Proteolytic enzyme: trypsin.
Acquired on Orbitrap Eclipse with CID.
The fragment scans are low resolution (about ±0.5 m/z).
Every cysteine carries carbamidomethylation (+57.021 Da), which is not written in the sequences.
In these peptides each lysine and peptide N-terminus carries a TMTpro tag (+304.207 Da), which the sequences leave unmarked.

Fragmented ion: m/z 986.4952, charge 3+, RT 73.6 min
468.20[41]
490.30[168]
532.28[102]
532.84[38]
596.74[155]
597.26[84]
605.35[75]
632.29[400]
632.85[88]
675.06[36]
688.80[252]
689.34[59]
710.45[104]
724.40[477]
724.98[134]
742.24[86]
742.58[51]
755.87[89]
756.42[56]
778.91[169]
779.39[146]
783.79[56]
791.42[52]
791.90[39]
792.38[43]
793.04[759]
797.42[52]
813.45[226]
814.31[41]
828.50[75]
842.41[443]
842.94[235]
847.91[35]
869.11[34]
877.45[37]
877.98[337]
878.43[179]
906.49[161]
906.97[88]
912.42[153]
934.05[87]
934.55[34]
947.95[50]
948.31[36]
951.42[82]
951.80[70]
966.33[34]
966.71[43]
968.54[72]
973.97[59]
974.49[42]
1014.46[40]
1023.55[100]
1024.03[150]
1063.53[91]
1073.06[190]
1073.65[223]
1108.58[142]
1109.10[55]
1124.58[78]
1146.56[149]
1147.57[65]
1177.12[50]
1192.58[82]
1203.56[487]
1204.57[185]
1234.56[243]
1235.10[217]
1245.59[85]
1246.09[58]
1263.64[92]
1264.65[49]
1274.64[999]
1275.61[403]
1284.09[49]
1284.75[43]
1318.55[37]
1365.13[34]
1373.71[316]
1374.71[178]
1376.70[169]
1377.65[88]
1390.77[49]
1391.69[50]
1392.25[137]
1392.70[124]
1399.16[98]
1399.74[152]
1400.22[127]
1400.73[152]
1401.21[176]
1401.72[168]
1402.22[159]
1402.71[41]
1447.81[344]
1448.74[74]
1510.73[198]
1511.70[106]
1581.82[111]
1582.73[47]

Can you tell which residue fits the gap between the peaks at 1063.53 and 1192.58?
With a residue mass of 129.04, glutamate (E) matches the gap of 129.05.

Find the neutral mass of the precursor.
2956.464 Da [(m/z − 1.00728) × 3].

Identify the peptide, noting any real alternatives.
YLESHEEALAHVAGYAVAHDVSER
Probability: 0.99

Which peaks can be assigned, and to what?
mz,ion
490.30,y4
532.28,b6^2+
596.74,b7^2+
605.35,y5
632.29,b8^2+
688.80,b9^2+
710.45,b3
724.40,b10^2+ or y6-H2O
742.24,y6
755.87,y14^2+
779.39,b4-H2O or b19-H2O^3+
791.42,y15^2+
793.04,b11^2+ or y22^3+
797.42,b4
813.45,y7
814.31,y7 13C
842.41,b12^2+
847.91,y16^2+
877.98,b13^2+
906.49,b14^2+ or a5
912.42,y8
934.55,b5
947.95,y18^2+
1023.55,b16^2+
1063.53,b6
1073.06,b17^2+
1108.58,b18^2+
1124.58,y21^2+
1146.56,y10
1147.57,y10 13C
1177.12,b19^2+
1192.58,b7
1203.56,y11
1204.57,y11 13C
1234.56,b20^2+
1245.59,y23^2+ or b8-H2O
1263.64,b8
1264.65,b8 13C
1274.64,y12
1275.61,y12 13C
1284.09,b21^2+
1373.71,y13
1374.71,y13 13C
1376.70,b9
1377.65,b9 13C
1392.25,b23^2+
1447.81,b10
1448.74,b10 13C
1510.73,y14
1511.70,y14 13C
1581.82,y15
1582.73,y15 13C

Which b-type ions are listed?
b3, b4, b5, b6, b7, b8, b9, b10, b12, b13, b16, b17, b18, b19, b20, b21 and b23.